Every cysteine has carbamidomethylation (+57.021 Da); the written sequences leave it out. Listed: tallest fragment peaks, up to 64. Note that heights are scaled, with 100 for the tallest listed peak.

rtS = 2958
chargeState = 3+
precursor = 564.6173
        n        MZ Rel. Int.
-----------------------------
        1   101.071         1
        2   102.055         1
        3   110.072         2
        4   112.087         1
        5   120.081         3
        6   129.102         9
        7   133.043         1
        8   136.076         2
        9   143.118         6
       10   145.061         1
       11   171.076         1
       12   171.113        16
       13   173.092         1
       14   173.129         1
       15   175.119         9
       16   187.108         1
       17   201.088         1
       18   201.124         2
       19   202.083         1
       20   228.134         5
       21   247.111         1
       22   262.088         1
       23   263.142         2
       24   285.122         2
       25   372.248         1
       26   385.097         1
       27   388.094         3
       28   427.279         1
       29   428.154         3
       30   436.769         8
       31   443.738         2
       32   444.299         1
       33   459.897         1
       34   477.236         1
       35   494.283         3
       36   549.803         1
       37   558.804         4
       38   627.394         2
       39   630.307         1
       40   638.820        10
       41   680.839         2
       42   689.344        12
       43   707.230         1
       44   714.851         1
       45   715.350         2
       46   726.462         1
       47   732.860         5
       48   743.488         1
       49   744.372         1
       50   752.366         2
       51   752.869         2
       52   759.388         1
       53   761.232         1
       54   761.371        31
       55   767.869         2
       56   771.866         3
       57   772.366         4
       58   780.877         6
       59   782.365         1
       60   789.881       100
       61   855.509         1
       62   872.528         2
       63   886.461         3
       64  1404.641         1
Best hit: IGGSTCEDEVTVLRR [99%]
Modifications: only the fixed ones
Molecular formula: C68H118N22O26S
Precursor error: -0.5 ppm
Intensity explained: 80%
Bond coverage: 10 of 14
Observed mass: 1690.830 Da
Fragment matches: 175.119 (y1) | 743.488 (y6) | 372.248 (y6^2) | 872.528 (y7) | 436.769 (y7^2) | 494.283 (y8^2) | 558.804 (y9^2) | 638.820 (y10^2) | 689.344 (y11^2) | 732.860 (y12^2) | 761.371 (y13^2) | 789.881 (y14^2) | 171.113 (b2) | 228.134 (b3) | 427.279 (y3-17) | 627.394 (y5-17) | 726.462 (y6-17) | 855.509 (y7-17) | 549.803 (y9-18^2) | 630.307 (y10-17^2) | 752.366 (y13-18^2) | 780.877 (y14-18^2) | 143.118 (a2) | 145.061 (internal-GS) | 173.129 (internal-VT-28) | 201.124 (internal-VT) | 202.083 (internal-GGS) | 262.088 (internal-TC) | 102.055 (imm(E)) | 112.087 (imm(R-17)) | 133.043 (imm(C(cam))) | 752.869 (y13-18^2 iso1)

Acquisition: Organism: Marchantia polymorpha. Streptavidin or Myc-Trap pulldown, on-bead trypsin digestion, stage-tip desalting; nanoLC C18 (EASY-nLC) coupled to Q Exactive (Plus), DDA Top10/Top15 HCD. The protease here was trypsin. Spectra were recorded on Q Exactive using HCD fragmentation.